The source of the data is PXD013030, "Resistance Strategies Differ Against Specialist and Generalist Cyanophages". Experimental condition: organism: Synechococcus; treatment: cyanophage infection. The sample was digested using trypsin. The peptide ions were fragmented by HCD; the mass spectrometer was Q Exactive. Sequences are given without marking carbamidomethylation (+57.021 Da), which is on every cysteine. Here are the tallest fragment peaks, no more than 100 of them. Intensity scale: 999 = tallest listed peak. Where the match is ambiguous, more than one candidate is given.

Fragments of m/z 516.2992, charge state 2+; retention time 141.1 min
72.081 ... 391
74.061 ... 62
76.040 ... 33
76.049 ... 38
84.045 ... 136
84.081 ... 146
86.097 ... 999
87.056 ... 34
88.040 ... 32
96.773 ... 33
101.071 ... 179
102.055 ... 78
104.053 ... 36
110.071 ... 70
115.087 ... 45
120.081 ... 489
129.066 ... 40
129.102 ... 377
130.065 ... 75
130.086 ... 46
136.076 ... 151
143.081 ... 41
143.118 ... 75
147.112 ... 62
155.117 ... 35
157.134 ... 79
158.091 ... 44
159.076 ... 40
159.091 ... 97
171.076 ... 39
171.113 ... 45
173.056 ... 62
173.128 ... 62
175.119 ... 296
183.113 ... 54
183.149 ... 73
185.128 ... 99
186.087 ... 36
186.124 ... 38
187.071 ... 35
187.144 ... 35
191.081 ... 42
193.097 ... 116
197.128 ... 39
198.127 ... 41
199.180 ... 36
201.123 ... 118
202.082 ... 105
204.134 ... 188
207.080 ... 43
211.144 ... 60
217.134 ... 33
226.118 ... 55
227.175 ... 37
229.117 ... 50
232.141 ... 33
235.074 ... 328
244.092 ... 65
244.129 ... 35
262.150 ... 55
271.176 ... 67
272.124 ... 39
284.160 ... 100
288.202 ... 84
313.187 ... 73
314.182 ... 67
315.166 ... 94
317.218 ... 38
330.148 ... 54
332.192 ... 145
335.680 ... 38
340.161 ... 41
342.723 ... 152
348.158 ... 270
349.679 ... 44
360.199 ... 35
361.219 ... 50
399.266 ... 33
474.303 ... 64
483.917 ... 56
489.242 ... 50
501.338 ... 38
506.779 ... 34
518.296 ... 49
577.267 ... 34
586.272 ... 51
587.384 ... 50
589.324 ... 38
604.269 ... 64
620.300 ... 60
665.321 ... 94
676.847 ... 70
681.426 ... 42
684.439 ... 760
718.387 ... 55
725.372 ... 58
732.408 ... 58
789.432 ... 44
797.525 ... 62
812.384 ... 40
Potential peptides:
- M(ox)SLPLLVSR | high
Mods: oxidation on M1
Chemical formula: C45H82N12O13S
Share of listed intensity explained: 40%
Observed mass: 1030.584 Da
Marked peaks: 86.097 [Imm-L/I] | 684.439 [y(6)] | 72.081 [Imm-V] | 235.074 [b(2)] | 175.119 [y(1)] | 348.158 [b(3)] | 342.723 [y(6)++] | 284.160 [b(3)-CH4SO] | 474.303 [y(4)] | 797.525 [y(7)] | 262.150 [y(2)] | 330.148 [b(3)-H2O] | 361.219 [y(3)] | 587.384 [y(5)] | 158.091 [y(1)-NH3] | 207.080 [a(2)] | 171.076 [b(2)-CH4SO] | 104.053 [Imm-M] | 399.266 [y(7)++]